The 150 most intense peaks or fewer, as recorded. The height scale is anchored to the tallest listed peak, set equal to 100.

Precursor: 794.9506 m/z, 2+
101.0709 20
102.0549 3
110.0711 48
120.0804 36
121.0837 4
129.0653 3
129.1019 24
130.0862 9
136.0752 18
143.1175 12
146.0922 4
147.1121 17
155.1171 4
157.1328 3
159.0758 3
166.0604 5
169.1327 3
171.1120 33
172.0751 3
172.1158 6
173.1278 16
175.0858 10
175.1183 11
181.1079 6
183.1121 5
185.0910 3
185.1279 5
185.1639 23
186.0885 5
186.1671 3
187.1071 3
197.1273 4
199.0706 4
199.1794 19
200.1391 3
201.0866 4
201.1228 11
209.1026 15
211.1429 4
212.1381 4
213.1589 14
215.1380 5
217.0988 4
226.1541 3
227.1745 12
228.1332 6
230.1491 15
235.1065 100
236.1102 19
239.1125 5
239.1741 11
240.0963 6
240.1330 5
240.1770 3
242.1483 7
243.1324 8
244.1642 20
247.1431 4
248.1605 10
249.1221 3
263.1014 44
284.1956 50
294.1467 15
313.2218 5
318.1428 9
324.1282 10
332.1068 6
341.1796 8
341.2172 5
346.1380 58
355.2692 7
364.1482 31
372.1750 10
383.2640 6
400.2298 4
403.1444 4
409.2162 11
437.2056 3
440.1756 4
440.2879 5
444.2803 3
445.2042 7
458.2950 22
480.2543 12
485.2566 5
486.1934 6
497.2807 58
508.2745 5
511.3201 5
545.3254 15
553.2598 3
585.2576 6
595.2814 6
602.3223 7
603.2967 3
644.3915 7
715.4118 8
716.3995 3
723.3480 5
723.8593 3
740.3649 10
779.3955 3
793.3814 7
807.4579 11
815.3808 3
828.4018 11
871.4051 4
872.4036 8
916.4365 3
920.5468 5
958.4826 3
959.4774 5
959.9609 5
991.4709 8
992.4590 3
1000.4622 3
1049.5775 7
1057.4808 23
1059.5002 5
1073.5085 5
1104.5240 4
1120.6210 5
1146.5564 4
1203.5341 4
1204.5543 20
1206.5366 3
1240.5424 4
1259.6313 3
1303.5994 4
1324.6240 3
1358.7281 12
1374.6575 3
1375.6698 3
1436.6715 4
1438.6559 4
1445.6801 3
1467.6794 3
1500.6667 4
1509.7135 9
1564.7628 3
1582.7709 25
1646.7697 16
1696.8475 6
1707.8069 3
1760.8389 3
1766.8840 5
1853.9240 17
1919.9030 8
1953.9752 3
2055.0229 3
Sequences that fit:
#1 VLQQAELYVSPLTK | 0.99
PTMs: none
Molecular formula: C73H121N17O22
Monoisotopic mass: 1587.8872 Da
Mass error: -0.4 ppm
Cleavages seen: 11 of 13
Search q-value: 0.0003
Order taken from the database: V1-L2, P11-L12
Assignments: Imm-Q = 101.0709, Imm-E = 102.0549, y1-H2O = 129.1019, y1-NH3 = 130.0862, Imm-Y = 136.0752, y1 = 147.1121, a2 = 185.1639, a2 iso1 = 186.1671, b2 = 213.1589, y2-H2O = 230.1491, y2 = 248.1605, a3 = 313.2218, b3 = 341.2172, y4-H2O = 440.2879, y4 = 458.2950, y5 = 545.3254, y6 = 644.3915, y7 = 807.4579, y8 = 920.5468, y9 = 1049.5775, y10 = 1120.6210, y12-H2O = 1358.7281

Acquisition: The digesting enzyme was trypsin. For these measurements the instrument was Q Exactive. Note that fragments of known charge are reported as if singly charged.